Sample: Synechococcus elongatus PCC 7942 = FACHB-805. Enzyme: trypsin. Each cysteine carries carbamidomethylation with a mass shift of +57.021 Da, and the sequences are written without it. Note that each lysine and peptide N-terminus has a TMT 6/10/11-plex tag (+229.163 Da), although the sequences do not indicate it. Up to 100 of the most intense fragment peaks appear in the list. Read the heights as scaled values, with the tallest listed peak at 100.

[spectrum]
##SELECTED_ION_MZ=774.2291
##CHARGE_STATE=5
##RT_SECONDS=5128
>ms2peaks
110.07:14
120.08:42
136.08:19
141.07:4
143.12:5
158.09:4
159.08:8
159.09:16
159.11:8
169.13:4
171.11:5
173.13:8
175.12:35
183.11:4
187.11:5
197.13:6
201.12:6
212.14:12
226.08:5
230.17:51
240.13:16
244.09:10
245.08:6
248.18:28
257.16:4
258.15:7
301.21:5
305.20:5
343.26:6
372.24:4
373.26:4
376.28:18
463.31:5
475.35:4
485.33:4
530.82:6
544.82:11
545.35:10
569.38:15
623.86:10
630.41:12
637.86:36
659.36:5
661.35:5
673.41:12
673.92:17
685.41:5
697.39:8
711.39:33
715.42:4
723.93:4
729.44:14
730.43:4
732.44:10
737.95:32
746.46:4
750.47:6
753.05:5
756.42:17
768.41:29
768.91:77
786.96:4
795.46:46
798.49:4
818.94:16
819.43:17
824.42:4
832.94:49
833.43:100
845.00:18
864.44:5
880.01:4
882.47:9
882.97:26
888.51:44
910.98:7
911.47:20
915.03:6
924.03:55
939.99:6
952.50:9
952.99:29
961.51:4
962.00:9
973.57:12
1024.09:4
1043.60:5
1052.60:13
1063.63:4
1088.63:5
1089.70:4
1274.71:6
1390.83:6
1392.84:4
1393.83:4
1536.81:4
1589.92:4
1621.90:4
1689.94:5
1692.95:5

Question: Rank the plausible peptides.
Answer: ILRPESYWFNEVGTVASVDQSGIKYPVVVR
Certainty: secure, 99%
Could also be: none found

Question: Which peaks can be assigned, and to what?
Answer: 175.12 -> y1 +R; 373.26 -> y3 +VV; 569.38 -> y5 +PV; 732.44 -> y6 +Y; 1089.70 -> y7 +K; 545.35 -> y7^2; 630.41 -> y9^2 +GI; 673.92 -> y10^2 +S; 737.95 -> y11^2 +Q; 1589.92 -> y12 +D; 795.46 -> y12^2; 845.00 -> y13^2 +V; 888.51 -> y14^2 +S; 924.03 -> y15^2 +A; 973.57 -> y16^2 +V; 1024.09 -> y17^2 +T; 1052.60 -> y18^2 +G; 343.26 -> b1 +I; 1088.63 -> b7; 544.82 -> b7^2; 1274.71 -> b8 +W; 637.86 -> b8^2; 711.39 -> b9^2 +F; 768.41 -> b10^2 +N; 832.94 -> b11^2 +E; 882.47 -> b12^2 +V; 910.98 -> b13^2 +G; 961.51 -> b14^2 +T; 158.09 -> y1-NH3; 257.16 -> y2-NH3; 715.42 -> y6-NH3; 729.44 -> y11-NH3^2; 786.96 -> y12-NH3^2; 880.01 -> y14-NH3^2; 915.03 -> y15-H2O^2; 1043.60 -> y18-H2O^2; 824.42 -> b11-NH3^2; 952.50 -> b14-H2O^2; 952.99 -> b14-NH3^2; 141.07 -> int GT-H2O; 143.12 -> int VA-CO; 159.08 -> int GT; 159.11 -> int SV-CO; 169.13 -> int PV-CO; 171.11 -> int VA; 173.13 -> int TV-CO; 183.11 -> int TV-H2O; 187.11 -> int SV; 197.13 -> int PV; 201.12 -> int TV; 226.08 -> int NE-H2O; 240.13 -> int VGT-H2O; 244.09 -> int NE; 258.15 -> int VGT; 120.08 -> immonium F; 136.08 -> immonium Y; 159.09 -> immonium W; 230.17 -> intact tag; 962.00 -> b14^2+i